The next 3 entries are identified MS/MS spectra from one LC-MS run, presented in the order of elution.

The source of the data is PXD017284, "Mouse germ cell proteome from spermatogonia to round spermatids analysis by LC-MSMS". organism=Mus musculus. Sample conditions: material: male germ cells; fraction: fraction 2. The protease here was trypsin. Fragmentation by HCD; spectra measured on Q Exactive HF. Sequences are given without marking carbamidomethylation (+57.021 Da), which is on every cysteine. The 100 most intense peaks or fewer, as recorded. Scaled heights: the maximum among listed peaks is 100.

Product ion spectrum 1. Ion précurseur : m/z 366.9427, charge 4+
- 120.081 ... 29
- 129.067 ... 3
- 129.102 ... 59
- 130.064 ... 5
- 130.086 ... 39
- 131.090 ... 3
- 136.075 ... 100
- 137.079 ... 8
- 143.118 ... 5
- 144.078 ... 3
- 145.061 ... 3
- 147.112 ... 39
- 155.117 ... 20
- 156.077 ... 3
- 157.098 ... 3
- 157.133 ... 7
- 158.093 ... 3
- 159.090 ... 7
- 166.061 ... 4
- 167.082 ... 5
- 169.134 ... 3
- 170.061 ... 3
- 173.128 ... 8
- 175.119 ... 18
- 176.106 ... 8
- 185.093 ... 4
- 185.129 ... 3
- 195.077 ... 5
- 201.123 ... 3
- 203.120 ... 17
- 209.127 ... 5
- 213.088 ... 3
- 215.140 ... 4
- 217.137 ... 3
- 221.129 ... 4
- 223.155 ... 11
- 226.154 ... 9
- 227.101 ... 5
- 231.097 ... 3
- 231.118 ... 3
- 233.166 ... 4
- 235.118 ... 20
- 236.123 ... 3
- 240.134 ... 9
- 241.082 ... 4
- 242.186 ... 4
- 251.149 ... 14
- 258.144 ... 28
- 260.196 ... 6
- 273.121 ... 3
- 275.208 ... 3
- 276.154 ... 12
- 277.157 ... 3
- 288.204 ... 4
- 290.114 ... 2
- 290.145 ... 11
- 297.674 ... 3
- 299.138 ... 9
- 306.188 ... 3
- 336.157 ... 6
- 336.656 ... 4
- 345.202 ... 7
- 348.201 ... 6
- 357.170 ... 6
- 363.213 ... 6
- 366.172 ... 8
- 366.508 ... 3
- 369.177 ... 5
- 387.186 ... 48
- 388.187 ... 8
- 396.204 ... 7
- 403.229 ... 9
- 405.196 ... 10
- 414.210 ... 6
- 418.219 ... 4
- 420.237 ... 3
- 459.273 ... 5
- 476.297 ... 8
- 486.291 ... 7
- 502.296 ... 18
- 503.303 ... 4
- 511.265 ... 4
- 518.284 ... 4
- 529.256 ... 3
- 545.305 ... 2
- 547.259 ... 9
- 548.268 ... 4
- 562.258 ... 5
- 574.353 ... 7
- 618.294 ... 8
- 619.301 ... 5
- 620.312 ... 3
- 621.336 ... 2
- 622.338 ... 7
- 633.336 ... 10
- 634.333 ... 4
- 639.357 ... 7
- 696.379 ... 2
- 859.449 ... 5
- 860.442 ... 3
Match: KPHIYYGSLEEK via the M+1 peak (99%)
Modifications: none
Explained intensity: 49%
Taxon: Mus musculus
Annotated peaks: 136.075: imm. Y; 129.102: y1-H2O; 387.186: y3-H2O; 147.112: y1; 130.086: y1-NH3; 258.144: y2-H2O; 276.154: y2; 405.196: y3; 226.154: b2; 137.079: imm. Y iso1; 388.187: y3-H2O iso1; 476.297: b4; 345.202: b3-H2O; 639.357: b5; 622.338: b5-NH3; 363.213: b3; 348.201: internal PHI; 414.210: internal HIY; 859.449: b7; 209.127: b2-NH3; 459.273: b4-NH3; 518.284: y4; 511.265: internal PHIY; 277.157: y2 iso1; 131.090: y1-NH3 iso1

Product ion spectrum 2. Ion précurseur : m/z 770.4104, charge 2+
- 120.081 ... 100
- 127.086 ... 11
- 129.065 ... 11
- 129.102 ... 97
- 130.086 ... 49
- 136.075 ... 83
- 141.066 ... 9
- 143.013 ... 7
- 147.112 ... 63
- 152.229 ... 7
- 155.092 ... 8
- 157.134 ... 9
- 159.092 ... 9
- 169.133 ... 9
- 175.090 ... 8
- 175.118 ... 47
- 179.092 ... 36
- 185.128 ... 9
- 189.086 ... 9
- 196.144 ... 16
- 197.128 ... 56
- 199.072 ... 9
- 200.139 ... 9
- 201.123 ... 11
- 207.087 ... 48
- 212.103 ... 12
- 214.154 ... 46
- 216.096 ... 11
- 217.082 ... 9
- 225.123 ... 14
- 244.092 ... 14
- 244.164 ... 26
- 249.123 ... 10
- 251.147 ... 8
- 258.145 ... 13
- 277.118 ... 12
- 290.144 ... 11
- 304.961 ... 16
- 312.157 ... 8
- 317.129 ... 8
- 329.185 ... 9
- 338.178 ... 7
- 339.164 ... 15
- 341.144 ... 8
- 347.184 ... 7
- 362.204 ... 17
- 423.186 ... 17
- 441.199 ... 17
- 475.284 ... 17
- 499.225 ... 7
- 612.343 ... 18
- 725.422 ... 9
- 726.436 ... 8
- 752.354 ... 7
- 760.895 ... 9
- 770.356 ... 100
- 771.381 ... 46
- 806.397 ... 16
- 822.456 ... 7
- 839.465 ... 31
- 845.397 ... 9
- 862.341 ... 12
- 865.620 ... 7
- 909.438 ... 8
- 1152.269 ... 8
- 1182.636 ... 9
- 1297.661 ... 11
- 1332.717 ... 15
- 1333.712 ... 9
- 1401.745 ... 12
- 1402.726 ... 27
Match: QLDTEINLHLNTK via the M+1 peak (99%)
Modifications: none
Explained intensity: 30%
Taxon: Mus musculus
Annotated peaks: 129.102: y1-H2O; 147.112: y1; 130.086: y1-NH3; 214.154: a2; 839.465: y7; 612.343: y5; 475.284: y4; 441.199: b4-NH3; 362.204: y3; 339.164: b3-H2O; 225.123: b2-NH3; 1297.661: y11; 760.895: precursor-H2O 2+; 1182.636: y10; 329.185: a3; 725.422: y6

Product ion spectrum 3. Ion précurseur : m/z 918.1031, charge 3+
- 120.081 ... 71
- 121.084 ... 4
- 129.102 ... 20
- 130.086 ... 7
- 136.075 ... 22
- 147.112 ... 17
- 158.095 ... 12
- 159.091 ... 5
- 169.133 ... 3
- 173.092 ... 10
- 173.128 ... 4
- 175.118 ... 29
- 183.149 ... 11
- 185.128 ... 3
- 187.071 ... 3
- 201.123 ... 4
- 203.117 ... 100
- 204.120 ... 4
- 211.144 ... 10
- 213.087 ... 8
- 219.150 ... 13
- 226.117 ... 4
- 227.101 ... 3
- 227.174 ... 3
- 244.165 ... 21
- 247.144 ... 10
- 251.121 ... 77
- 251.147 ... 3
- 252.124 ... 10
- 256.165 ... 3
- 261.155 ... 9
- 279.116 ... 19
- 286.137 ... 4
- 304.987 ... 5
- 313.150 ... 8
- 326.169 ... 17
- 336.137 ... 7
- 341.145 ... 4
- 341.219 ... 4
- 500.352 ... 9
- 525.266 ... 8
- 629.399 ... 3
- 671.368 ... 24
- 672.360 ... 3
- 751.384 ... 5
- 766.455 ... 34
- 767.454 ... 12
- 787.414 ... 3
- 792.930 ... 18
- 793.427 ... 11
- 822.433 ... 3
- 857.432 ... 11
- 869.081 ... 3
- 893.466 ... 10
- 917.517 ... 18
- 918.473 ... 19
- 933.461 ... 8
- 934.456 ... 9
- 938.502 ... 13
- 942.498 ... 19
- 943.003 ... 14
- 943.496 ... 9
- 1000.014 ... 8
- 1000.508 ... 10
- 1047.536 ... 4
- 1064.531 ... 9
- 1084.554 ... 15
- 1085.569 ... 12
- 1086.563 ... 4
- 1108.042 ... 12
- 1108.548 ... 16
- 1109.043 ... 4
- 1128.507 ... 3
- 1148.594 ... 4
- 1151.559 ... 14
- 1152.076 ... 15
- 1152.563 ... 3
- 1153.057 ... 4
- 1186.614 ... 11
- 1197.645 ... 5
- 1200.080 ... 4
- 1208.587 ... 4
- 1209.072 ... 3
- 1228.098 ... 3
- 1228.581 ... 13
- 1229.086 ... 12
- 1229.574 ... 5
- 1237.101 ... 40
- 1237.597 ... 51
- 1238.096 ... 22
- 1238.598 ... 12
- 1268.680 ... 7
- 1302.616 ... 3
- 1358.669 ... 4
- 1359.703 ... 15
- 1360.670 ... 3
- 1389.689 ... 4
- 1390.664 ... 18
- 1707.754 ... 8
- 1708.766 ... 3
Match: FMGNSSEDALDRELTFGDHELVIR via the M+1 peak (99%)
Modifications: none
Explained intensity: 51%
Taxon: Mus musculus
Annotated peaks: 251.121: a2; 120.081: imm. F; 1237.597: y22 2+ iso1; 1237.101: y22 2+; 766.455: y6; 175.118: y1; 1238.096: y22 2+ iso2; 279.116: b2; 942.498: y16 2+; 792.930: y13 2+; 1108.548: y19 2+ iso1; 1151.559: y20 2+; 943.003: y16 2+ iso1; 938.502: y8; 1228.581: y22-NH3 2+; 767.454: y6 iso1; 158.095: y1-NH3; 1229.086: y22-NH3 2+ iso1; 1108.042: y19 2+; 1238.598: y22 2+ iso3; 793.427: y13 2+ iso1; 1186.614: y10; 1000.508: y17 2+ iso1; 252.124: a2 iso1; 1064.531: y18 2+; 500.352: y4; 943.496: y16 2+ iso2; 1000.014: y17 2+; 336.137: b3; 1109.043: y19 2+ iso2; 1200.080: y21-NH3 2+; 121.084: imm. F iso1; 1208.587: y21 2+; 629.399: y5; 1228.098: y22-H2O 2+; 1302.616: y23 2+; 185.128: internal AL; 187.071: internal DA